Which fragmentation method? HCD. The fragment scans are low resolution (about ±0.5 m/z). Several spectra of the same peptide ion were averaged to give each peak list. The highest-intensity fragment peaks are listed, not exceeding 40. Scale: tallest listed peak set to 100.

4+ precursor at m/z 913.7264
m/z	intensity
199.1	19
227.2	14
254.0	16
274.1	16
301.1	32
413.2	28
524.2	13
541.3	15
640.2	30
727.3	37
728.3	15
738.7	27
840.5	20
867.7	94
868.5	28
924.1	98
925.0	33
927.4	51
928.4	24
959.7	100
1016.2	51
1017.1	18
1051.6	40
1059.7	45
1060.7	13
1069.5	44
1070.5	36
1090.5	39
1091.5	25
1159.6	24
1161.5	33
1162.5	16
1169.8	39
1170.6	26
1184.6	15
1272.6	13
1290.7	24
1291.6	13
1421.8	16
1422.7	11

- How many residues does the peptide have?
  It contains 34 residues.

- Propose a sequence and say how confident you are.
  LLGADHIQTAASYHAIAIALSLMEAYSLSVQHEK
Est. probability: 99%

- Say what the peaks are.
  a2 199.1, b2 227.2, y3 413.2, y4-NH3 524.2, y4 541.3, y5 640.2, y6 727.3, y6 isotope 728.3, y7 840.5, b17++ 867.7, b18++ 924.1, y8 927.4, y8 isotope 928.4, b19++ 959.7, b20++ 1016.2, b21++ 1059.7, y9 1090.5, y10 1161.5, y10 isotope 1162.5, y11 1290.7, y11 isotope 1291.6, y12 1421.8, y12 isotope 1422.7

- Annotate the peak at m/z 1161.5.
  Assignment for m/z 1161.5: y10, i.e. the last 10 residues (AYSLSVQHEK), charge 1+.

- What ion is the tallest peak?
  m/z 959.7, ion b19++, the first 19 residues (LLGADHIQTAASYHAIAIA), charge 2+.

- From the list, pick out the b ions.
  b2, b17, b18, b19, b20 and b21.

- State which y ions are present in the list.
  y3, y4, y5, y6, y7, y8, y9, y10, y11 and y12.